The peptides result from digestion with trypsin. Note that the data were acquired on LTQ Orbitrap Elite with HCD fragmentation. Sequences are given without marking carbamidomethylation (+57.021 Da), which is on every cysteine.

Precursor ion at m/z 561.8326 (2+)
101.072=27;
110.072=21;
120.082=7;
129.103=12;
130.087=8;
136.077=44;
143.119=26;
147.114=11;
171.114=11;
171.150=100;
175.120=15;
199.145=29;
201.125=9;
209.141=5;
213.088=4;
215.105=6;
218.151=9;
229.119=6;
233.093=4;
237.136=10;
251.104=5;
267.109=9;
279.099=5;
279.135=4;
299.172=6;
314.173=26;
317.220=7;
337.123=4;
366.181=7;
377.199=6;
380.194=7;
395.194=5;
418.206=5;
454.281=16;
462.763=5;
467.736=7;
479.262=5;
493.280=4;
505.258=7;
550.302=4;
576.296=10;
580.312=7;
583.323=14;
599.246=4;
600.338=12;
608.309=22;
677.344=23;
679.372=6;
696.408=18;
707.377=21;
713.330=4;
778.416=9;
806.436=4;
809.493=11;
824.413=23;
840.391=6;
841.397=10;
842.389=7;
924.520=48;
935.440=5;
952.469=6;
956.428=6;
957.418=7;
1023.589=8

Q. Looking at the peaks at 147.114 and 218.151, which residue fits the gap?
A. The gap amounts to 71.037; the matching residue is alanine (A) at residue mass 71.037.

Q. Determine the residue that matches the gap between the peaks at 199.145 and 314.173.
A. The gap amounts to 115.028; the matching residue is aspartate (D) at residue mass 115.027.

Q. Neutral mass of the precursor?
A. 1121.651 Da. Working: subtract the proton mass 1.00728 from the m/z, then multiply by 2.

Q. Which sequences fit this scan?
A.
1. VVDLLEHVAK (almost certain, 99%)

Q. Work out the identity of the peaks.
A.
imm(H) 110.072
y1-H2O 129.103
y1-NH3 130.087
y1 147.114
a2 171.150
b2 199.145
y2-NH3 201.125
HV-CO internal 209.141
VD internal 215.105
y2 218.151
DL internal 229.119
HV internal 237.136
EH internal 267.109
b3 314.173
y3 317.220
EHV internal 366.181
LEH internal 380.194
y4 454.281
y8^2+ 462.763
LEHV internal 479.262
LLEH internal 493.280
y5 583.323
y6 696.408
y7 809.493
y8 924.520
y9 1023.589
Probable second peptide in the scan: GLQFTAQAMR [z=2] - b2 171.114, y1 175.120, b3 299.172, y3 377.199, y4 505.258, y5 576.296, y6 677.344, y7 824.413, y8 952.469